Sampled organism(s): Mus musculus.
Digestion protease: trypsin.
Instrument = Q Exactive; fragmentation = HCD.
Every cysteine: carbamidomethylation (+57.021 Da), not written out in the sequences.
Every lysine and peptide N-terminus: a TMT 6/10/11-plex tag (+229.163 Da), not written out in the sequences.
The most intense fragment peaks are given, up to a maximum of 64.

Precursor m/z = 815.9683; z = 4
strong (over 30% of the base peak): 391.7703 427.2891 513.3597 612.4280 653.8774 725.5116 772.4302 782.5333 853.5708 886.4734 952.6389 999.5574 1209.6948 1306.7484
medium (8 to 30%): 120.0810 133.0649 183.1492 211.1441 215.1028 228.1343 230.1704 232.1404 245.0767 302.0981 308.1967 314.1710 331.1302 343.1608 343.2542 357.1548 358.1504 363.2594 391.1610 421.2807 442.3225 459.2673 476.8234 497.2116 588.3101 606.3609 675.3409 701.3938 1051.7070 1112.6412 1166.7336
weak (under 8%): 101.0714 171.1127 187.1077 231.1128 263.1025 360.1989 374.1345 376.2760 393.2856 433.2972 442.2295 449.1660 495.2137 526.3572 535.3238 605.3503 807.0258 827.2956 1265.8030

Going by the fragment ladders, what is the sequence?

Precursor m/z 815.9683 at 4+ works out to 3259.844 Da neutral mass.

Stepping through the y ions from the C-terminus, beginning from water plus a proton (19.018):
y2 232.1404: +213.1226 = a mass that would fit G + R, or N + V
y3 360.1989: +128.0585 = Q
y4 459.2673: +99.0684 = V
y5 588.3101: +129.0428 = E
y6 701.3938: +113.0837 = L/I
y7 772.4302: +71.0364 = A
y8 886.4734: +114.0432 = N
y9 999.5574: +113.0840 = L/I
y10 1112.6412: +113.0838 = L/I
y11 1209.6948: +97.0536 = P
y12 1306.7484: +97.0536 = P
Delta mass, final y ion to intact peptide (MH+): 1954.10 = a gap (residues unknown)

From the N-terminus, the b series, with one proton (1.007) as its origin:
b1 343.2542: +342.2469 = L/I with the terminal +229.16
b2 442.3225: +99.0683 = V
b3 513.3597: +71.0372 = A
b4 612.4280: +99.0683 = V
b5 725.5116: +113.0836 = L/I
b6 782.5333: +57.0217 = G
b7 853.5708: +71.0375 = A
b8 952.6389: +99.0681 = V
b9 1051.7070: +99.0681 = V
b10 1166.7336: +115.0266 = D
b11 1265.8030: +99.0694 = V

Joining the ladders at b 1265.8030 and y 1306.7484: 689.31 = a gap (residues unknown)

So far the sequence reads LVAVLGAVVDV[689.31]PPLLNALEVQ[213.1226], with masses in place of the unread parts. Each L may be isoleucine.

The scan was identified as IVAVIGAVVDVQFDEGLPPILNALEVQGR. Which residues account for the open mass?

689.31 = QFDEGL (calculated 689.302)
213.1226 = GR (calculated 213.123)
The peptide's calculated mass is 3259.838 Da.

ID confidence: 99%
Ions assigned: 232.1404: y2, 360.1989: y3, 459.2673: y4, 588.3101: y5, 701.3938: y6, 772.4302: y7, 886.4734: y8, 999.5574: y9, 1112.6412: y10, 1209.6948: y11, 605.3503: y11(2+), 1306.7484: y12, 653.8774: y12(2+), 343.2542: b1, 442.3225: b2, 513.3597: b3, 612.4280: b4, 725.5116: b5, 782.5333: b6, 853.5708: b7, 952.6389: b8, 1051.7070: b9, 1166.7336: b10, 1265.8030: b11, 171.1127: int(VA), 183.1492: int(LP-28), 187.1077: int(VD-28), 211.1441: int(LP), 215.1028: int(VD), 228.1343: int(VQ), 245.0767: int(DE), 263.1025: int(FD), 302.0981: int(DEG), 308.1967: int(LPP), 314.1710: int(VVD), 343.1608: int(DVQ), 391.1610: int(QFD), 421.2807: int(LPPI), 442.2295: int(VDVQ), 449.1660: int(FDEG), 535.3238: int(PPILN), 606.3609: int(PPILNA), 101.0714: immonium Q, 120.0810: immonium F, 230.1704: intact tag